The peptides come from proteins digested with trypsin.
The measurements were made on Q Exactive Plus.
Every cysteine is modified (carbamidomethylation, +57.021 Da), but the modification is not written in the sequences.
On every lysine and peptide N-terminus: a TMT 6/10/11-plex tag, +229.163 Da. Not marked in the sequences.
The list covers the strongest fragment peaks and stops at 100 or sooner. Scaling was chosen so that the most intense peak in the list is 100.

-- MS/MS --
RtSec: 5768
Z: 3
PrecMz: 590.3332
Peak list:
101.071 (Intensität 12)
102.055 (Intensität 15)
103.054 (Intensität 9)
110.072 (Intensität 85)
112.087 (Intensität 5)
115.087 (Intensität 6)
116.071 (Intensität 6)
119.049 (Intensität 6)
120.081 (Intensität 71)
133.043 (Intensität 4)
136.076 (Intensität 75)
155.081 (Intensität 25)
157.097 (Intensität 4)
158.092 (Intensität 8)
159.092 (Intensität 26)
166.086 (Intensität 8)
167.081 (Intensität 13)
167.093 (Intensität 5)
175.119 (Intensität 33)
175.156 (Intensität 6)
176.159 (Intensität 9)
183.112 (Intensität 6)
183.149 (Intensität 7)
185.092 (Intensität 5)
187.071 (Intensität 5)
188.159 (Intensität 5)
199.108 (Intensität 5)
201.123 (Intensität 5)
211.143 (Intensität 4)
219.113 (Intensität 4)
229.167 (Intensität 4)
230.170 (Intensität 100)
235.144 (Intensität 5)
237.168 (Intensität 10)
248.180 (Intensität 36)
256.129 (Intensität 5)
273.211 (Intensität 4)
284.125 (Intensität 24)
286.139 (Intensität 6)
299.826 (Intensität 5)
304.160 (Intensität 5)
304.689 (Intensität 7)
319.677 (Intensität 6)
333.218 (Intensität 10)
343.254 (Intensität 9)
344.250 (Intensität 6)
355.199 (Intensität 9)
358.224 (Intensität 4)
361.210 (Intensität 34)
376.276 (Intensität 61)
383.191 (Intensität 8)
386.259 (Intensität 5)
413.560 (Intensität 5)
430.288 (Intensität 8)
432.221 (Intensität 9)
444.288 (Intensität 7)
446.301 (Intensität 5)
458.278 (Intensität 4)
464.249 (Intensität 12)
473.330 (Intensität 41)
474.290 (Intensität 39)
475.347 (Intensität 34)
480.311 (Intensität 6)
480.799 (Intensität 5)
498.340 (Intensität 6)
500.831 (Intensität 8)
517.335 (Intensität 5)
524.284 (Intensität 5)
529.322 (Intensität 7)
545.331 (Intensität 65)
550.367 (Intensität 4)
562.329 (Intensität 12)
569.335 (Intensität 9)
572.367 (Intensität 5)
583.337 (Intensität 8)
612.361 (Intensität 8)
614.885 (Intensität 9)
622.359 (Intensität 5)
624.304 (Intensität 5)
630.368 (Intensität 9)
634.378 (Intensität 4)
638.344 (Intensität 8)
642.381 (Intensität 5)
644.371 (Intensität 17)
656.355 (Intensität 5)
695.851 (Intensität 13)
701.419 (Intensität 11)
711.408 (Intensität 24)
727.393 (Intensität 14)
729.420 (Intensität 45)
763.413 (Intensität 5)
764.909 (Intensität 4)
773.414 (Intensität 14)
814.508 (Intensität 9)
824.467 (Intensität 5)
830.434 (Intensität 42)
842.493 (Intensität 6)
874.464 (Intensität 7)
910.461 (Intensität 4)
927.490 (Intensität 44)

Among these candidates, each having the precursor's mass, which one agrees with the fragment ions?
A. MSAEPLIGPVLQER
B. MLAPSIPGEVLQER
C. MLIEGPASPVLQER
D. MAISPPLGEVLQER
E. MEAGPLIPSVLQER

Candidate B, MLAPSIPGEVLQER. Looking at matched b and y ions, we get 5 for A, 14 for B, 6 for C, 9 for D and 5 for E.

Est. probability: 99%
What each peak is:
101.071,imm(Q)
102.055,imm(E)
112.087,imm(R-NH3)
158.092,y_1-NH3
175.119,y_1
230.170,whole tag
256.129,int. APS
284.125,int. PGE
286.139,int. GEV
304.160,y_2
333.218,a_1
355.199,int. SIPG
361.210,b_1
383.191,int. PGEV
432.221,y_3
446.301,a_2
464.249,y_8++
474.290,b_2
517.335,a_3
545.331,b_3
642.381,b_4
644.371,y_5
701.419,a_5
711.408,b_5-H2O
729.420,b_5
773.414,y_6
814.508,a_6
830.434,y_7
842.493,b_6
910.461,y_8-NH3
927.490,y_8